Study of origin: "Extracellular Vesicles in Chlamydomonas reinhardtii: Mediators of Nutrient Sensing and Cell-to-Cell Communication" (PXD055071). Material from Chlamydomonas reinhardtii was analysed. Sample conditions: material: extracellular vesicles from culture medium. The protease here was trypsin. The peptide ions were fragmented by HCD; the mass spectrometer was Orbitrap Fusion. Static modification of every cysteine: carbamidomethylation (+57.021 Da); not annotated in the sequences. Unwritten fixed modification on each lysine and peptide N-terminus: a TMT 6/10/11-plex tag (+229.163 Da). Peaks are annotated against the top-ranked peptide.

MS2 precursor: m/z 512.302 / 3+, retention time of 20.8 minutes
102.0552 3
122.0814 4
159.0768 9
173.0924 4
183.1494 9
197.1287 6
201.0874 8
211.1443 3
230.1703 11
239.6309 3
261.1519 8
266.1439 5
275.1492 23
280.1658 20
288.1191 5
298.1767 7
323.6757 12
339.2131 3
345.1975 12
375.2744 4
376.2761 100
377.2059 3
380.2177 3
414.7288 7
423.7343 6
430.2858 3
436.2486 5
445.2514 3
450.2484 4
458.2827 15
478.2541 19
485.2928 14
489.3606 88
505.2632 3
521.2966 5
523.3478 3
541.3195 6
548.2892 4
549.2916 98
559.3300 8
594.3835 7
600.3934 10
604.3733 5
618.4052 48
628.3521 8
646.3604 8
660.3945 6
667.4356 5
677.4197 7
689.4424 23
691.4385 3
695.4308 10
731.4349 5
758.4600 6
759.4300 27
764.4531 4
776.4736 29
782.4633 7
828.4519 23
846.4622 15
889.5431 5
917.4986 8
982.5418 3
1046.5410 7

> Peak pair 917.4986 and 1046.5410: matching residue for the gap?
gap=129.0424; residue=glutamate (E); residue mass=129.0426

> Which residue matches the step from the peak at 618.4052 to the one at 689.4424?
Gap of 71.0372 observed, consistent with residue mass 71.0371 for alanine (A).

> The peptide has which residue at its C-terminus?
Lysine, K.

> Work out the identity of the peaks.
y1: 376.2761
b3: 549.2916
y2: 489.3606
y3: 618.4052
y5: 776.4736
b5: 759.4300
b6-H2O: 828.4519
y4: 689.4424
int(PLS-H2O): 280.1658
b2: 478.2541
b6: 846.4622
y7-NH3 2+: 485.2928
tag ion: 230.1703
b5-CH4SO: 695.4308
y3-H2O: 600.3934
int(PL-CO): 183.1494
int(SA): 159.0768
int(AE): 201.0874
b7: 917.4986
b6-CH4SO: 782.4633
b8: 1046.5410
int(PLS): 298.1767
y5-H2O: 758.4600
int(SAE): 288.1191
a5: 731.4349
a3: 521.2966
int(TA): 173.0924
int(PL): 211.1443
b8-CH4SO: 982.5418
b1: 377.2059
immonium E: 102.0552

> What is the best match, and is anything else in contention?
M[Oxidation]TAPLSAELK
Conf.: very strong

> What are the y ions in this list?
y1, y2, y3, y4 and y5.